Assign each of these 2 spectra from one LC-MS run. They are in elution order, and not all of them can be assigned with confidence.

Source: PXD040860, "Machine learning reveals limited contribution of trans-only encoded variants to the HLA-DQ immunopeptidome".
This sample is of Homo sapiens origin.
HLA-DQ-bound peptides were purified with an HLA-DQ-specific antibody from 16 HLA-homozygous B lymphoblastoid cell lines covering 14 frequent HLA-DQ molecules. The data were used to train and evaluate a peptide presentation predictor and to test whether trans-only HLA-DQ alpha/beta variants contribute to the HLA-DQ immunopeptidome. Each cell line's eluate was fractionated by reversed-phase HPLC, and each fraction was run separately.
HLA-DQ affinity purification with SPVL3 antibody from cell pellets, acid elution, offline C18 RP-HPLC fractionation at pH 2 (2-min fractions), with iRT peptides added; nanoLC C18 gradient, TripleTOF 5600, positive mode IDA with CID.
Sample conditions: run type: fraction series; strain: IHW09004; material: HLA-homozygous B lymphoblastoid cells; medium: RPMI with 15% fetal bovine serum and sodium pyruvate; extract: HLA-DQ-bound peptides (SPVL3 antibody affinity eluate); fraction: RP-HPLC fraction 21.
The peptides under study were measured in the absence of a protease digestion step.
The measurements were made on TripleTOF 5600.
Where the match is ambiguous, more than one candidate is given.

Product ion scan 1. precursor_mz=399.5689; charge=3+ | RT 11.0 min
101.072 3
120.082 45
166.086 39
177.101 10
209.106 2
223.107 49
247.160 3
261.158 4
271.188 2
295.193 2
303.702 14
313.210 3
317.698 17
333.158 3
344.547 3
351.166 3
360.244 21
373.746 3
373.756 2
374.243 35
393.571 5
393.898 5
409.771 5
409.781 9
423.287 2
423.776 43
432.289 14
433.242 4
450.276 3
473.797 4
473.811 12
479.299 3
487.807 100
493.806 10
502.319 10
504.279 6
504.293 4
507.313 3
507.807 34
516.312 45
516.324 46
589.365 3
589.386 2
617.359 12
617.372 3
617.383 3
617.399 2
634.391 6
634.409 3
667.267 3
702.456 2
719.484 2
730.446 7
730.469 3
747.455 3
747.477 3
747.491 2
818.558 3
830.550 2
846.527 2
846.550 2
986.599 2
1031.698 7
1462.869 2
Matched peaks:
| m/z | ion |
|---|---|
| 101.07 | imm(Q) |
| 120.08 | imm(F) |
| 166.09 | y1 |
| 209.11 | int HA |
| 223.11 | y2 |
| 261.16 | b4(2+) |
| 313.21 | b2 |
| 317.70 | b5(2+) |
| 333.16 | y3-H2O |
| 351.17 | y3 |
| 374.24 | b6(2+) |
| 393.57 | precursor-H2O(3+) |
| 393.90 | precursor-NH3(3+) |
| 423.78 | b7(2+) |
| 433.24 | b3-NH3 |
| 450.28 | b3 |
| 479.30 | b8-NH3(2+) |
| 487.81 | b8(2+) |
| 504.28 | b4-NH3 |
| 507.31 | b9-H2O(2+) |
| 507.81 | b9-NH3(2+) |
| 516.31 | b9(2+) |
| 617.36 | b5-NH3 |
| 634.39 | b5 |
| 719.48 | a6 |
| 730.45 | b6-NH3 |
| 747.48 | b6 |
| 846.55 | b7 |
Potential peptides:
* RRHALIVQGF: 98%
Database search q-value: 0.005

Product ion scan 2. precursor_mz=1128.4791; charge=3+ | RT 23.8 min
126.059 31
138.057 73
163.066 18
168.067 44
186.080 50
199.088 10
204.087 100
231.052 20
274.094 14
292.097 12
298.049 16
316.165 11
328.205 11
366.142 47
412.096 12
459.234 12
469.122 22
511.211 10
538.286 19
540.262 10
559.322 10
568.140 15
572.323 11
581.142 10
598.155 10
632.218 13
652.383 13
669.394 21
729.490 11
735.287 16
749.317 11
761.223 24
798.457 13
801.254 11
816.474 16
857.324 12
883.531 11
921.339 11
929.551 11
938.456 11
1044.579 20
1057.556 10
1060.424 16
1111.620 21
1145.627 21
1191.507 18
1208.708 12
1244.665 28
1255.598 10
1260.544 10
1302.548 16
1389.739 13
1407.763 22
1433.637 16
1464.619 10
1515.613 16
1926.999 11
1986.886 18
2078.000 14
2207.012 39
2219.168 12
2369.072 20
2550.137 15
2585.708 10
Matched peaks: none made
Potential peptides: unassigned